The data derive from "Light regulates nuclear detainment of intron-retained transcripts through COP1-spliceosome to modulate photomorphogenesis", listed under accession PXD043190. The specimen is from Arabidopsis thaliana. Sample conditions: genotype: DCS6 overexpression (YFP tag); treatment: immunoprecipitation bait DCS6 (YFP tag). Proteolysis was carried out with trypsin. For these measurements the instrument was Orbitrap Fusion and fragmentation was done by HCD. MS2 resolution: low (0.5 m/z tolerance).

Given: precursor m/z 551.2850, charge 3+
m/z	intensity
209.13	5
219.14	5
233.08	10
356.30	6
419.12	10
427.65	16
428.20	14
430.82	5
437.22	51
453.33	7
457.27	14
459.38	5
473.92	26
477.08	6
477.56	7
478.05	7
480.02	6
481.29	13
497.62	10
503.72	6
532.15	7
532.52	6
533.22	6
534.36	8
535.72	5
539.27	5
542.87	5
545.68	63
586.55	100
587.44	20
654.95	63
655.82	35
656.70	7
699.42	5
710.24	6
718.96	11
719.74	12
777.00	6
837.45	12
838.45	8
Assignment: GSAQHAFVPSGRPANR, probability 0.90
Modifications: none
Theoretical neutral mass: 1650.8339 Da
Matched intensity: 64%
Bond coverage: 6 of 15
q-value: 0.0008
Observed mass: 1650.833 Da
Order not fixed by the main ion series: G1-A3, A6-F7, P9-R12, P13-R16
Fragment annotation: y8-H2O(2+) or y8-NH3(2+) at 419.12, y8(2+) at 427.65, y12(3+) at 437.22, y4 at 457.27, y13-H2O(3+) or y13-NH3(3+) at 473.92, y9(2+) at 477.56, b5 at 481.29, prec-H2O(3+) at 545.68, y11(2+) at 586.55, y12(2+) at 654.95, b7 at 699.42, y13(2+) at 718.96, y8-NH3 at 837.45, y8-NH3 iso1 at 838.45